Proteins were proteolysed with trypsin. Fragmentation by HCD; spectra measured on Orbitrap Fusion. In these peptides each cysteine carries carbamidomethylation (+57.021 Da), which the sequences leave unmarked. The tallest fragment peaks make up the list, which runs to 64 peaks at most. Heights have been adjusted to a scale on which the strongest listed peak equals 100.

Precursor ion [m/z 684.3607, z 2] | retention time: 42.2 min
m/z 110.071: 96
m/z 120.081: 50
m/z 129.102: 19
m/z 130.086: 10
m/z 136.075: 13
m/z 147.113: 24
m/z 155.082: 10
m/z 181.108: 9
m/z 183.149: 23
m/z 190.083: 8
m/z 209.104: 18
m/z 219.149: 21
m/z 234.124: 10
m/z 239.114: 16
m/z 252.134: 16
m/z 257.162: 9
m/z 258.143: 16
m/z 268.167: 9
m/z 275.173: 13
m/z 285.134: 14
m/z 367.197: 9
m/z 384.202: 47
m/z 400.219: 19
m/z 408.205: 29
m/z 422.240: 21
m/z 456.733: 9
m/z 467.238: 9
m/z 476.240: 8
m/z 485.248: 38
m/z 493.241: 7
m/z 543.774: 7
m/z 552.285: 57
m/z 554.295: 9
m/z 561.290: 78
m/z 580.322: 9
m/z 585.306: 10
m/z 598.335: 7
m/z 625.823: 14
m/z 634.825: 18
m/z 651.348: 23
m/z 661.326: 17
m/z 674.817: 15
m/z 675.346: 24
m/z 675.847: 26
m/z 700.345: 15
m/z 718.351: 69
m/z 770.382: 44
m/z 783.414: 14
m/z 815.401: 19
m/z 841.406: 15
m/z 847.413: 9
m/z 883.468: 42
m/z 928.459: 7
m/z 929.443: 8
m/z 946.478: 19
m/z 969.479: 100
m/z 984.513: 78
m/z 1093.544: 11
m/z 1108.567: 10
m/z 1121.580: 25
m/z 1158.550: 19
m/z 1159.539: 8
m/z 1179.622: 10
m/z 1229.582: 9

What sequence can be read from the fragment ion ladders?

Precursor m/z = 684.3607, charge = 2+, neutral mass = 1366.707 Da.

In the y series, reading runs from the C-terminus and begins at water plus a proton (19.018):
y1 147.113: +128.095 = K
y2 275.173: +128.060 = Q
y3 422.240: +147.067 = F
y4 585.306: +163.066 = Y
y6 770.382: +185.076 = a mass that would fit A + N, or G + Q
y7 883.468: +113.086 = L/I
y8 984.513: +101.045 = T
y9 1121.580: +137.067 = H
Interval from the last y ion to the full peptide (MH+): 246.13 = a mass that would fit F + V

b series (read from the N-terminus; start 1.007, a proton):
b? 384.202: +383.195 = a gap (residues unknown)
b? 485.248: +101.046 = T
b? 598.335: +113.087 = L/I
b? 783.414: +185.079 = a mass that would fit A + N, or G + Q
b? 946.478: +163.064 = Y
b? 1093.544: +147.066 = F
The gap from the last b ion to the whole peptide (MH+, less water) is 256.16, which corresponds to a mass that would fit K + Q

That gives (246.13 Da)HTL(185.079 Da)YFQK; these steps do not settle the rest. Each L may be isoleucine.

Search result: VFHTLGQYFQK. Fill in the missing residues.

VF accounts for the 246.13 gap (calc. 246.137).
GQ accounts for the 185.079 gap (calc. 185.080).
The whole peptide comes to 1366.703 Da, against 1366.707 measured.

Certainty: 99%
Assignments: 110.071 -> imm. H, 561.290 -> y9²⁺, 984.513 -> y8, 552.285 -> y9-H2O²⁺, 120.081 -> imm. F, 384.202 -> b3, 770.382 -> y6, 883.468 -> y7, 485.248 -> b4, 675.847 -> precursor-NH3²⁺, 1121.580 -> y9, 147.113 -> y1, 219.149 -> a2, 422.240 -> y3, 129.102 -> y1-H2O, 400.219 -> TLGQ internal, 946.478 -> b8, 634.825 -> y10²⁺, 258.143 -> y2-NH3, 239.114 -> HT internal, 285.134 -> FH internal, 625.823 -> y10-H2O²⁺, 783.414 -> b7, 136.075 -> imm. Y, 275.173 -> y2, 1093.544 -> b9, 130.086 -> y1-NH3, 585.306 -> y4, 257.162 -> y2-H2O, 467.238 -> b4-H2O, 580.322 -> b5-H2O, 929.443 -> b8-NH3, 598.335 -> b5, 928.459 -> b8-H2O